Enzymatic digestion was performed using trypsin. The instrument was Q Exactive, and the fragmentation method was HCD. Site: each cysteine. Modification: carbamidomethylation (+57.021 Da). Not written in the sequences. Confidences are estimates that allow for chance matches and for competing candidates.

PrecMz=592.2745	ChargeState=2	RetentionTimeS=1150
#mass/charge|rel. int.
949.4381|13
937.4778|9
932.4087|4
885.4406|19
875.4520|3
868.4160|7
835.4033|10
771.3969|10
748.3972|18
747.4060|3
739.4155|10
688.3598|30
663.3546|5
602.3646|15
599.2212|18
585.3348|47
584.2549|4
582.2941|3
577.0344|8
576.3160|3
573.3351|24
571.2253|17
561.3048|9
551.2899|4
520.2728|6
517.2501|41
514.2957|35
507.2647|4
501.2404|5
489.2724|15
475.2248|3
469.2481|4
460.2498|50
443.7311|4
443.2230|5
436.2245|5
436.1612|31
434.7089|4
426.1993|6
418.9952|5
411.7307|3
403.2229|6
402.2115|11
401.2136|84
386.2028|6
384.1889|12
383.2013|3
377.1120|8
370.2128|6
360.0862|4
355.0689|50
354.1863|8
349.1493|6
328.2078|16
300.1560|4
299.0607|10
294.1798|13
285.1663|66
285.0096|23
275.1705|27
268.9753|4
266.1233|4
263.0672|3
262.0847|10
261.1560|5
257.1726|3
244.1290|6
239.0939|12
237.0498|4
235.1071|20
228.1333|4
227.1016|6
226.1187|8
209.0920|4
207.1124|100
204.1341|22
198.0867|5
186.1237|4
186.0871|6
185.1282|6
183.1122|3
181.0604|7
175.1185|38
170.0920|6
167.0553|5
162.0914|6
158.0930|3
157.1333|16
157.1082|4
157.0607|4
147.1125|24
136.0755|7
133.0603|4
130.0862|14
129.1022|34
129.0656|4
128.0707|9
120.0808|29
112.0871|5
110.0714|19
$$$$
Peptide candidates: {"SFNM(+15.99)DIGQAGK": 0.99}
Modified residues: oxidation on M4 | Elemental formula: C49H78N14O18S | Error: +0.4 ppm | Bond coverage: 8 of 10 | Order not shown by the fragments: S1-F2, G7-Q8
Ion assignments:
207.1124	a2
460.2498	y5
129.1022	y1-H2O
688.3598	y7
120.0808	Imm-F
275.1705	y3
573.3351	y6
147.1125	y1
204.1341	y2
235.1071	b2
885.4406	y9-CH4SO
130.0862	y1-NH3
949.4381	y9
835.4033	y8
771.3969	y8-CH4SO
377.1120	internal-NM(+15.99)D
349.1493	b3
386.2028	y4-NH3
443.2230	y5-NH3
186.1237	y2-H2O
932.4087	y9-NH3
475.2248	y9(2+)